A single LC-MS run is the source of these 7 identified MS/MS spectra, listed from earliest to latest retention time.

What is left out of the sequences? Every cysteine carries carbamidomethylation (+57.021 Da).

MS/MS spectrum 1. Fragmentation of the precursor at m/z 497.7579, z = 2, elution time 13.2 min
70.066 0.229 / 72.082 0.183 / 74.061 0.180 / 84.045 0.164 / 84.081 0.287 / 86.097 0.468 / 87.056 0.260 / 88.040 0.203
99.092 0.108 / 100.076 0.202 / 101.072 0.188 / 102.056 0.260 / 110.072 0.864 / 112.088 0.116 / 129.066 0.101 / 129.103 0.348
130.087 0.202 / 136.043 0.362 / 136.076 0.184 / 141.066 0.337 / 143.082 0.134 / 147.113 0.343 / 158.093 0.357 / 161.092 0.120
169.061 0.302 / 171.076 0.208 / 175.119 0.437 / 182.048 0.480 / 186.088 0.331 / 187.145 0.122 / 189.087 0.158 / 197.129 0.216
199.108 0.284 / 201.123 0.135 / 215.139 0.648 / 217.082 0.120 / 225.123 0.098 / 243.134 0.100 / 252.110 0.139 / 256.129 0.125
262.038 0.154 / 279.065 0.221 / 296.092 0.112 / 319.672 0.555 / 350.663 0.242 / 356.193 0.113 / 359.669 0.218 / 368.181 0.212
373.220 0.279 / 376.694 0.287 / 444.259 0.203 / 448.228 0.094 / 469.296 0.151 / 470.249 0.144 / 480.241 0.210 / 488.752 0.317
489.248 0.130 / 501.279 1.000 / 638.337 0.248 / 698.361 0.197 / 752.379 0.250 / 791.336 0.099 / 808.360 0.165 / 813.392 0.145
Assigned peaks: y1 +R (175.119) | y3 +PT (373.220) | y4 +A (444.259) | y5 +G (501.279) | y6 +H (638.337) | y6(2+) (319.672) | y7 +N (752.379) | y7(2+) (376.694) | b2 +EI (243.134) | y1-NH3 (158.093) | y3-NH3 (356.193) | y7-NH3(2+) (368.181) | b2-H2O (225.123) | a1 (102.056) | a2 (215.139) | p-H2O(2+) (488.752) | p-NH3(2+) (489.248) | internal GA-CO (101.072) | internal GA (129.066) | internal PT (199.108) | internal NH (252.110) | Imm-P (70.066) | Imm-T (74.061) | Imm-E-H2O (84.045) | Imm-L/I (86.097) | Imm-N (87.056) | Imm-H (110.072) | Imm-R-NH3 (112.088)
Interpretation: EINHGAPTR (99%)

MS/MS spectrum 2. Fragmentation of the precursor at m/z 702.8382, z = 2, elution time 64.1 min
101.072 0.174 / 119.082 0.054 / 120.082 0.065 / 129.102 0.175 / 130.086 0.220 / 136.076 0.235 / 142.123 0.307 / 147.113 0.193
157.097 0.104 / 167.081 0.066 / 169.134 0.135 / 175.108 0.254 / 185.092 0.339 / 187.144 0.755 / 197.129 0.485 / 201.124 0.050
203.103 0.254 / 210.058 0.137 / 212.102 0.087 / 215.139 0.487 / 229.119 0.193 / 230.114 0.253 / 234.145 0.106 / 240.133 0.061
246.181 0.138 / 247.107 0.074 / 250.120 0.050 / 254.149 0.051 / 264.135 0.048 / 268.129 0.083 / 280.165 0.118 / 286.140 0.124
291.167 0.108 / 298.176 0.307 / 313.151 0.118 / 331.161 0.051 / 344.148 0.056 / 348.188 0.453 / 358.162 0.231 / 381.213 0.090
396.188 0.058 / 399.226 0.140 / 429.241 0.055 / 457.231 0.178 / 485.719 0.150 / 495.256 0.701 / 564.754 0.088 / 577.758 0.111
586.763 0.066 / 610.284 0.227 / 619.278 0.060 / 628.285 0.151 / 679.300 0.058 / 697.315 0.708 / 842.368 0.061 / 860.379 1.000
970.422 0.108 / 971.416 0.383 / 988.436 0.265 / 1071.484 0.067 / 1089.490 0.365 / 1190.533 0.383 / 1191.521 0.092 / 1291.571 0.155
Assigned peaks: y1 +K (147.113) | y2 +S (234.145) | y3 +G (291.167) | y4 +G (348.188) | y5 +F (495.256) | y6 +D (610.284) | y7 +S (697.315) | y8 +Y (860.379) | y9 +Q (988.436) | y10 +T (1089.490) | y11 +T (1190.533) | y12 +T (1291.571) | b2 +IT (215.139) | y1-H2O (129.102) | y1-NH3 (130.086) | y4-NH3 (331.161) | y7-H2O (679.300) | y8-H2O (842.368) | y9-H2O (970.422) | y9-NH3 (971.416) | y9-H2O(2+) (485.719) | y10-H2O (1071.484) | y11-H2O(2+) (586.763) | b2-H2O (197.129) | b3-H2O (298.176) | b4-H2O (399.226) | a2 (187.144) | internal TT-CO (175.108) | internal TT-H2O (185.092) | internal TT (203.103) | internal TQ-H2O (212.102) | internal TQ (230.114) | Imm-Q (101.072) | Imm-F (120.082) | Imm-Y (136.076)
Interpretation: ITTTQYSDFGGSK (99%)

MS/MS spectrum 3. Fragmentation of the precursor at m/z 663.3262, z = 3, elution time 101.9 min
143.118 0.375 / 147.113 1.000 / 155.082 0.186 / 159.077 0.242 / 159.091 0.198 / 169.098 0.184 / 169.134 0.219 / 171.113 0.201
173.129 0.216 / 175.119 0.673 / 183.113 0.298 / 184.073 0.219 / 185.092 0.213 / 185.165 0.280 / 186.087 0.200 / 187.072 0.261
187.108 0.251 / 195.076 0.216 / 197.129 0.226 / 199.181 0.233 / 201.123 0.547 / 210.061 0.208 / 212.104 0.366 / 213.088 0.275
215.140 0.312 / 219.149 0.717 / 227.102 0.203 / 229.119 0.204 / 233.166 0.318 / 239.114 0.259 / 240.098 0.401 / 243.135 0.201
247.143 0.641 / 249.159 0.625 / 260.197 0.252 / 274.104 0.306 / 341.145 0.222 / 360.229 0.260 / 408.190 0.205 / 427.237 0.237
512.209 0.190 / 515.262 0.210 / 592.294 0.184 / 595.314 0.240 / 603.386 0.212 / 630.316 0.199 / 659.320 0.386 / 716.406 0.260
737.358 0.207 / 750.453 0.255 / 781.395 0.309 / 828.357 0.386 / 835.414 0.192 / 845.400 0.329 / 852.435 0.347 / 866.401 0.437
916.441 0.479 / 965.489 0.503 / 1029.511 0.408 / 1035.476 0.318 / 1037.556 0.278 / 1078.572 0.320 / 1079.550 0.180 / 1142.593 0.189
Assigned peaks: y1 +K (147.113) | y2 +L (260.197) | y5 +HDM[+15.9949] (659.320) | y6 +W (845.400) | y7 +A (916.441) | y8 +L (1029.511) | y8(2+) (515.262) | y9 +I (1142.593) | y6-CH4SO (781.395) | y7-CH4SO (852.435) | b2-H2O (239.114) | b2-NH3 (240.098) | b3-NH3 (341.145) | b5-H2O (512.209) | b8-H2O (828.357) | internal TGD (274.104) | Imm-W (159.091)
Interpretation: QQTGDSTQILAWHDM[+15.9949]LK (90%)

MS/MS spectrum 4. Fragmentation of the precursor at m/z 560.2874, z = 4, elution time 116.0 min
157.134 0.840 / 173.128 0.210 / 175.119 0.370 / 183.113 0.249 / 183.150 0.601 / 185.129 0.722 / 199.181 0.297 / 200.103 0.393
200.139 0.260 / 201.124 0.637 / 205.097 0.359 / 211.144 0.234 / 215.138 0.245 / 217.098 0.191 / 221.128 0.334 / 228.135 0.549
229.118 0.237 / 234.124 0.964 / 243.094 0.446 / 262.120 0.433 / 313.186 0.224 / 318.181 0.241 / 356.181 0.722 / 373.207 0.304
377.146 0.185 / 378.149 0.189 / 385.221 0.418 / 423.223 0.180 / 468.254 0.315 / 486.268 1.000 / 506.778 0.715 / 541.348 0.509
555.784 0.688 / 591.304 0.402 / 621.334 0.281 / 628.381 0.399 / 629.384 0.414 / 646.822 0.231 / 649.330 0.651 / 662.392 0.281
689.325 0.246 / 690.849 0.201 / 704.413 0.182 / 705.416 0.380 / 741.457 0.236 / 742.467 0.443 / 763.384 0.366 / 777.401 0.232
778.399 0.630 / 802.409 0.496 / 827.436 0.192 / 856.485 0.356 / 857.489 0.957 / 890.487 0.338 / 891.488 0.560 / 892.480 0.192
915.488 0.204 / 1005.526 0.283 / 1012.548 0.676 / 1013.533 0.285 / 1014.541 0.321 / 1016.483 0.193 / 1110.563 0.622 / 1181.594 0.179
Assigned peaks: y3 +FEK (423.223) | y5 +EH (689.325) | y6 +I (802.409) | y7 +I (915.488) | y8 +P (1012.548) | y8(2+) (506.778) | b3 +RVE (385.221) | b4 +T (486.268) | b5 +Y (649.330) | b4-H2O (468.254) | a5 (621.334) | p-H2O(4+) (555.784)
Interpretation: RVETYNQSTFPIIEHFEK (99%)

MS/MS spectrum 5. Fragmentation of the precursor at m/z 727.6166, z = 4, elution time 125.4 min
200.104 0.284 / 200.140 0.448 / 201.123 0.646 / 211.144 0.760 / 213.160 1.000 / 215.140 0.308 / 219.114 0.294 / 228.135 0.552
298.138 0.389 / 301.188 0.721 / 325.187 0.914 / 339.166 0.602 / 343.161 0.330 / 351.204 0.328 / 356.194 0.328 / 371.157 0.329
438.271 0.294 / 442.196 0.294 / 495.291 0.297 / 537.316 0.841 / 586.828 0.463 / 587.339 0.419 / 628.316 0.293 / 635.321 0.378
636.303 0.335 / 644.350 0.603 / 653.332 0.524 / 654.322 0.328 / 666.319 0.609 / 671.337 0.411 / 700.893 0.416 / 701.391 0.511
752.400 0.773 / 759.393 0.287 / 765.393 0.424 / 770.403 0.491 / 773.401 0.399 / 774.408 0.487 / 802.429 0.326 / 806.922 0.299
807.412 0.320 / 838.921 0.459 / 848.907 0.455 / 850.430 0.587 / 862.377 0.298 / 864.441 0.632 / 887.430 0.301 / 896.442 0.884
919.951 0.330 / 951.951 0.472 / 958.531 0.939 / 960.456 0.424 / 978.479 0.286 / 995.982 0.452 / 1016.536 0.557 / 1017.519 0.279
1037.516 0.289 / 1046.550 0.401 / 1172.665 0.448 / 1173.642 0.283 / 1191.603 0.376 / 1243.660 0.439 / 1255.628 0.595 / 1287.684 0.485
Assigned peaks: y3 +GFK (351.204) | y6 +RGH (701.391) | y7 +T (802.429) | y9 +GV (958.531) | y11 +TI (1172.665) | y11(2+) (586.828) | y12 +D (1287.684) | y12(2+) (644.350) | y13(2+) +I (700.893) | y14(2+) +M[+15.9949] (774.408) | y15(2+) +E (838.921) | y16(2+) +D (896.442) | y17(2+) +Q (960.456) | y18(2+) +A (995.982) | b2 +QV (228.135) | b3 +Q (356.194) | b6 +VDT (671.337) | b7 +V (770.403) | y14-H2O(2+) (765.393) | y16-CH4SO(2+) (864.441) | y16-H2O(2+) (887.430) | y17-NH3(2+) (951.951) | b3-NH3 (339.166) | b6-H2O (653.332) | b6-NH3 (654.322) | b7-H2O (752.400) | a2 (200.140) | internal AQ (200.104) | internal TV (201.123) | internal TI (215.140) | internal FA (219.114) | internal QVD (343.161)
Interpretation: QVQVDTVFAQDEM[+15.9949]IDTIGVTRGHGFK (99%)

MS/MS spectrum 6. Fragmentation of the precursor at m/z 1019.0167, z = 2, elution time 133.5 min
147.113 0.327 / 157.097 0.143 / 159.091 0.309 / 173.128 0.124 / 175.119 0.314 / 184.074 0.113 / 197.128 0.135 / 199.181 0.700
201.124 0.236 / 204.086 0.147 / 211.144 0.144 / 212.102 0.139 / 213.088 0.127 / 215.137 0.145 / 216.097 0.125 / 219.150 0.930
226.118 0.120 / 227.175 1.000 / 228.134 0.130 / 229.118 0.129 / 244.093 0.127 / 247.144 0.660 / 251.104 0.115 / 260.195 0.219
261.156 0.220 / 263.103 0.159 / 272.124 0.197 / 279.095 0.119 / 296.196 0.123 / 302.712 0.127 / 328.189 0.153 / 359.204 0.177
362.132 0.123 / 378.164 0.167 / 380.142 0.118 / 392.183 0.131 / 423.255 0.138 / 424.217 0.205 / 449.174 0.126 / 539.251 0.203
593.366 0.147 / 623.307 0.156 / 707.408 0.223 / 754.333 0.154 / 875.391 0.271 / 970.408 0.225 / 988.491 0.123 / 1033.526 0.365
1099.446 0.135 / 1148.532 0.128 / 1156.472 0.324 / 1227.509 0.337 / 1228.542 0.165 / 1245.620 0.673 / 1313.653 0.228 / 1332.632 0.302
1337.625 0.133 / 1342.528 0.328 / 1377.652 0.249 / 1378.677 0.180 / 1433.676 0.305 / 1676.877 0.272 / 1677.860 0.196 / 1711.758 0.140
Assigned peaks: y1 +K (147.113) | y2 +L (260.195) | y3 +Y (423.255) | y5 +GL (593.366) | y6 +N (707.408) | y10 (1033.526) | y12 +PD (1245.620) | y12(2+) (623.307) | y13 +S (1332.632) | y14 +T (1433.676) | y16 +DY (1711.758) | b2 +LL (227.175) | a2 (199.181) | internal GGP (212.102) | internal DYT-H2O (362.132) | internal VDY (378.164) | internal DYT (380.142)
Interpretation: LLVDYTSPDGGPDNGLYLK (99%)

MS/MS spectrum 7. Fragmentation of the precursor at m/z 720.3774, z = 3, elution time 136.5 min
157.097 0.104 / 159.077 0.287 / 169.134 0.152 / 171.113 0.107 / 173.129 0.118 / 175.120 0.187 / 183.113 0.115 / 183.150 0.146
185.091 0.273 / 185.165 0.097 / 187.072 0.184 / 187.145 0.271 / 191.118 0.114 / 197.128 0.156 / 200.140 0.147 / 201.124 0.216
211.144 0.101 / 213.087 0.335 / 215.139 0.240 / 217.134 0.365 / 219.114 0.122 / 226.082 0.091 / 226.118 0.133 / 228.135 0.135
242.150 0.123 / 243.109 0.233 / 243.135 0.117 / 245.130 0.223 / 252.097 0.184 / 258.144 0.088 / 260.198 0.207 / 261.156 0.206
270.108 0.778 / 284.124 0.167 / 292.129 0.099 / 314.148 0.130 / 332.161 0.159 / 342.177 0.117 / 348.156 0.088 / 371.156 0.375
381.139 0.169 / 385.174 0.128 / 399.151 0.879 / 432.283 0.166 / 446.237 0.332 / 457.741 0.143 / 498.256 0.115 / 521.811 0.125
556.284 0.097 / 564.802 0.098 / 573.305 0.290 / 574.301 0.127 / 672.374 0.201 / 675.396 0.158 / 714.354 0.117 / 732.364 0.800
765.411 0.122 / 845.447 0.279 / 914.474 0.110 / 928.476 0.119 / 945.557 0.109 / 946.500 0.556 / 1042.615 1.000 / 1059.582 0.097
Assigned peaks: y2 +NK (261.156) | y4 +GQ (446.237) | y5 +Q (574.301) | y7 +GT (732.364) | y8 +L (845.447) | y9 +T (946.500) | y10 +I (1059.582) | b2 +GE (187.072) | b3 +P (284.124) | y7-H2O (714.354) | y9-H2O (928.476) | a2 (159.077) | internal QGQ (314.148) | internal PFS (332.161) | internal QVN (342.177) | internal PFSLQ (573.305) | internal PFSLQV (672.374)
Interpretation: GEPFSLQVNQITLGTQGQNK (90%)

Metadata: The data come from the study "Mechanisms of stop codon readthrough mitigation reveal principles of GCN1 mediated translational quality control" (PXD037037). Species in the dataset: Caenorhabditis elegans and Homo sapiens. Protein cleavage by trypsin. The fragmentation method was HCD, and the measurements were made on Q Exactive HF.